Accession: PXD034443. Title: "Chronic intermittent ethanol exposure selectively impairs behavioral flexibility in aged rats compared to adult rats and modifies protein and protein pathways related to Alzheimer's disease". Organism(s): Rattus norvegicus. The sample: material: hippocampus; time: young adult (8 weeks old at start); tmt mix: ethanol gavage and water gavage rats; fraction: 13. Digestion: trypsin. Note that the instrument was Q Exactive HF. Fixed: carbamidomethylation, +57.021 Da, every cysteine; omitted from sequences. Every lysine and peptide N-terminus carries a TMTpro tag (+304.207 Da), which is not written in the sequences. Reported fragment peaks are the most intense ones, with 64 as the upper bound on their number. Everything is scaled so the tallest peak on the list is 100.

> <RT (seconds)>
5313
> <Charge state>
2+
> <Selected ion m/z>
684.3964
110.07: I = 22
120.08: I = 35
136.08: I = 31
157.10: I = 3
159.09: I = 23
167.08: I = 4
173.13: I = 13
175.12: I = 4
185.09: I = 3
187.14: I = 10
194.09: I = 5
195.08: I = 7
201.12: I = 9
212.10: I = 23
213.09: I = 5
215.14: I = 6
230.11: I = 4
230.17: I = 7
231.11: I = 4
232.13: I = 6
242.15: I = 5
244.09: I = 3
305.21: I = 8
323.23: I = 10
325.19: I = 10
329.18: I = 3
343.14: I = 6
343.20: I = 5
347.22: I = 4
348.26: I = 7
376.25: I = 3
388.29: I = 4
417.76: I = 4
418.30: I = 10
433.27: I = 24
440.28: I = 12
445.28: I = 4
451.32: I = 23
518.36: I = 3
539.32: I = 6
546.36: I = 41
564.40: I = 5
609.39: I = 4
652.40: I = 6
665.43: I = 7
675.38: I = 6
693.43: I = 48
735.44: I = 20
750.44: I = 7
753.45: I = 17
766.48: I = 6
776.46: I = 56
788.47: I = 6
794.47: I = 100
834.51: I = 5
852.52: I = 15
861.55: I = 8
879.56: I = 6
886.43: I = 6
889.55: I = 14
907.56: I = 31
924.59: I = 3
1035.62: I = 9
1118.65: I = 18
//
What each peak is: 120.08 = imm(F), 173.13 = int TV-CO, 187.14 = int TL-CO, 201.12 = int TV, 212.10 = int QT-H2O, 215.14 = int TL, 230.11 = int QT, 232.13 = y2, 242.15 = int LQ, 305.21 = tag ion, 325.19 = int TLQ-H2O, 329.18 = int QTV, 343.20 = int TLQ, 433.27 = b1, 518.36 = a2, 546.36 = b2, 665.43 = a3, 693.43 = b3, 766.48 = a4, 776.46 = b4-H2O, 794.47 = b4, 879.56 = a5, 889.55 = b5-H2O, 907.56 = b5, 1035.62 = b6, 1118.65 = b7-H2O
Proposed sequence: QLFTLQTVN [0.99]
Calculated monoisotopic mass: 1366.7781 Da | Precursor mass error: +0.1 ppm | Share of listed intensity explained: 61% | Cleavages seen: 7 of 8 | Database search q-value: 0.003 | Organism: Rattus norvegicus | Measured neutral mass: 1366.778 Da | Order not shown by the fragments: V8-N9